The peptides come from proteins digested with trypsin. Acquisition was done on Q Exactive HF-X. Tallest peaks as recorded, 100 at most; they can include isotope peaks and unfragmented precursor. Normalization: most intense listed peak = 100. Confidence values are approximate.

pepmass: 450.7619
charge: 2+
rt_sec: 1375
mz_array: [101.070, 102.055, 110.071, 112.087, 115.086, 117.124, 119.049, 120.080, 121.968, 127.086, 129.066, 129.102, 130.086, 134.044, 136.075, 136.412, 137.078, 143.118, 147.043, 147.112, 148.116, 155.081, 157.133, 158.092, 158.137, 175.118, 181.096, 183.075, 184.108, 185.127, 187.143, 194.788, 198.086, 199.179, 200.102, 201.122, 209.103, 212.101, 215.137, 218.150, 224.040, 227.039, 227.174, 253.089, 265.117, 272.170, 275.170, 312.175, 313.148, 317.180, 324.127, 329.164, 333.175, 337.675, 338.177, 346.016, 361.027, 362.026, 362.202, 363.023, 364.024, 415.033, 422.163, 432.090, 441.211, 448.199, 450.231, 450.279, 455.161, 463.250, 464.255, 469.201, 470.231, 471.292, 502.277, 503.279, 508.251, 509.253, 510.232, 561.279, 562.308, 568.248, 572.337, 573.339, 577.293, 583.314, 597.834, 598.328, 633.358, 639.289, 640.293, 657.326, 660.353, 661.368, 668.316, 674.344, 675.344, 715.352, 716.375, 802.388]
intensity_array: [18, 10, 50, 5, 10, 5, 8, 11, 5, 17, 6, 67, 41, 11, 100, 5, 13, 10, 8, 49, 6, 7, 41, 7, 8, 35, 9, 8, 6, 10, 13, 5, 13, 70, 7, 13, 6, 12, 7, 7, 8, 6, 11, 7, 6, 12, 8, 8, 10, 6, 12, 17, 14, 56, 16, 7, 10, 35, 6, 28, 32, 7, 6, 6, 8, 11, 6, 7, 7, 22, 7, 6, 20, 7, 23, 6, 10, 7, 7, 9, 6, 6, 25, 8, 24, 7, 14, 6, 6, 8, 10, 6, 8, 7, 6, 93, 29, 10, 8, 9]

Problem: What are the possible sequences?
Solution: {"LLPNTSGAK": 0.99}

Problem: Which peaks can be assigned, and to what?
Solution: 674.344 = y7, 199.179 = a2, 129.102 = y1-H2O, 337.675 = y7++, 147.112 = y1, 130.086 = y1-NH3, 675.344 = y7 13C, 577.293 = y6, 463.250 = y5, 329.164 = y7-NH3++, 338.177 = y7++ 13C, 201.122 = y2-NH3, 227.174 = b2, 313.148 = internal PNT, 275.170 = y3, 464.255 = y5 13C, 218.150 = y2, 362.202 = y4, 148.116 = y1 13C, 657.326 = y7-NH3